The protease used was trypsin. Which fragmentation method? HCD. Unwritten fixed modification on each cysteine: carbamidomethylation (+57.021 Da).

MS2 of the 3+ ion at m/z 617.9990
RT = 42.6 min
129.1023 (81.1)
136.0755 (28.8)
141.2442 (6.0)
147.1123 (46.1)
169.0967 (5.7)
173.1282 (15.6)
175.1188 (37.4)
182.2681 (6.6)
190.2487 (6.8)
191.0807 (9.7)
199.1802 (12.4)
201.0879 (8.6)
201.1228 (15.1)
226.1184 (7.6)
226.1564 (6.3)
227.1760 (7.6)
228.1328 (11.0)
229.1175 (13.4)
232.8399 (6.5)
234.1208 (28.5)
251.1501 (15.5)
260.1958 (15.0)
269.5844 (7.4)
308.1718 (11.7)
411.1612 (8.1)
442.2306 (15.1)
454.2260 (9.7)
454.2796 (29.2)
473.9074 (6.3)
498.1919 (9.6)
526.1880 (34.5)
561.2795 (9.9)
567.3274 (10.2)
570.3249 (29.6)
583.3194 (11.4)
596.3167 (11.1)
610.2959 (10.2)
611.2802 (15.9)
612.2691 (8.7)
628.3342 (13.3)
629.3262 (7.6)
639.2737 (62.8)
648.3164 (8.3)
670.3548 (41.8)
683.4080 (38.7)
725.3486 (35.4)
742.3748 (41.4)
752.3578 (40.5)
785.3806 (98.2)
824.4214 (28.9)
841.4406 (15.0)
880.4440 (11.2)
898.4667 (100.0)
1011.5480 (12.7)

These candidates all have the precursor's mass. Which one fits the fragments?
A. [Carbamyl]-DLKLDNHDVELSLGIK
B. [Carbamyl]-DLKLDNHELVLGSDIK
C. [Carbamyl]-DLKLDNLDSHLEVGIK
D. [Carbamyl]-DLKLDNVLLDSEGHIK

D, i.e. [Carbamyl]-DLKLDNVLLDSEGHIK.

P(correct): 0.99
Peak labels:
129.1023 y1-H2O
147.1123 y1
199.1802 internal LL-CO
201.1228 internal LD-CO
227.1760 internal LL
229.1175 internal LD
251.1501 internal HI
260.1958 y2
308.1718 internal GHI
411.1612 internal SEGH
442.2306 internal LDNV
454.2796 y4
583.3194 y5
628.3342 b5
670.3548 y6
725.3486 b6-NH3
742.3748 b6
785.3806 y7
824.4214 b7-NH3
841.4406 b7
880.4440 y8-H2O
898.4667 y8
1011.5480 y9